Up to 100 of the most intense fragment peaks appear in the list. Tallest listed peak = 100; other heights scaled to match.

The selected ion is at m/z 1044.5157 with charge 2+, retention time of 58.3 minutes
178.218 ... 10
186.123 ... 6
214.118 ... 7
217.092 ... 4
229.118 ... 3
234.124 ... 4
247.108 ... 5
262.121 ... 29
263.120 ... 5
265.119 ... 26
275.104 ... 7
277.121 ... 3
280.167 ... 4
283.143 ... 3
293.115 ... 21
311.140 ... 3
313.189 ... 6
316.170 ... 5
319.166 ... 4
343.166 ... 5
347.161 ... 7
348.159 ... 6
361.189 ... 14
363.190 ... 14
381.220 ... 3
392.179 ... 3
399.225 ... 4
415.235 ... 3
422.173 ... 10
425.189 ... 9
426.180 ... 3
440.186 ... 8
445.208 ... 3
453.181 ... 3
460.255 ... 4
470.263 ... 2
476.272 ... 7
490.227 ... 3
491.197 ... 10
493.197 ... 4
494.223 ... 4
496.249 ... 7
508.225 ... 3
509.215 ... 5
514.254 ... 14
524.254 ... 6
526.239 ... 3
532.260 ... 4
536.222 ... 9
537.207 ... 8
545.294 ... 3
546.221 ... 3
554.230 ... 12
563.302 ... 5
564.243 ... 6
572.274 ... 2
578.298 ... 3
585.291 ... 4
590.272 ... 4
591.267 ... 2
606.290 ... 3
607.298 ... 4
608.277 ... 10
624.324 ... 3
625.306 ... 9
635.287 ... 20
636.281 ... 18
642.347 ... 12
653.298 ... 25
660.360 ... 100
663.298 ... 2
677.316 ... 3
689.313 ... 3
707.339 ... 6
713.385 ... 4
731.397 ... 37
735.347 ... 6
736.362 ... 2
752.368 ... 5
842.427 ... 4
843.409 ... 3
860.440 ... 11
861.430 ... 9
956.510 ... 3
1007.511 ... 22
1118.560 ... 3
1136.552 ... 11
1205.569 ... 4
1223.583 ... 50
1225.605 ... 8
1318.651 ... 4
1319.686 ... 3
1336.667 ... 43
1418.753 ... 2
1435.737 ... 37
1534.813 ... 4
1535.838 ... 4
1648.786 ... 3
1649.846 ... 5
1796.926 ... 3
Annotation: {"int NV-CO": 186.123, "int NV": 214.118, "int FN-CO": 234.124, "int FN": 262.121, "a2": 265.119, "b2-H2O": 275.104, "int EF": 277.121, "int YF-CO": 283.143, "b2": 293.115, "int YF": 311.140, "int NVV": 313.189, "int FEA": 348.159, "int FNV": 361.189, "y3": 363.190, "int PSLT": 399.225, "b3-H2O": 422.173, "b3": 440.186, "int FEAP": 445.208, "int FNVV": 460.255, "y4": 476.272, "int SEFE": 493.197, "int PSLTD": 514.254, "int YFNV": 524.254, "b4-H2O": 536.222, "b4-NH3": 537.207, "y5-H2O": 545.294, "b4": 554.230, "y5": 563.302, "a5": 625.306, "b5-H2O": 635.287, "y6-H2O": 642.347, "b5": 653.298, "y6": 660.360, "y7-H2O": 713.385, "y7": 731.397, "b6-NH3": 735.347, "b6": 752.368, "y8-H2O": 842.427, "y8-NH3": 843.409, "y8": 860.440, "y9": 1007.511, "y10": 1136.552, "y11-H2O": 1205.569, "y11": 1223.583, "y12-H2O": 1318.651, "y12": 1336.667, "y13": 1435.737, "y14": 1534.813}
Call: EYFNVVISEFEAPSLTDK - very high, 99%
Modified residues: none; Chemical formula: C96H142N20O32; Monoisotopic mass: 2087.0099 Da; Precursor error: +3.3 ppm; Bond coverage: 14 of 17; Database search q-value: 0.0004; Neutral mass: 2087.017 Da

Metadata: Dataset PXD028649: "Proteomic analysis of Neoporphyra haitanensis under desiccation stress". Organism of origin: Pyropia haitanensis. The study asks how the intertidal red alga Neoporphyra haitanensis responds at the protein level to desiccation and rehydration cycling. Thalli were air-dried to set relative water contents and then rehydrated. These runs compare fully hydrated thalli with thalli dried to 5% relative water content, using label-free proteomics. Digestion enzyme: trypsin. Precursors were fragmented using HCD; instrument: Orbitrap Fusion Lumos.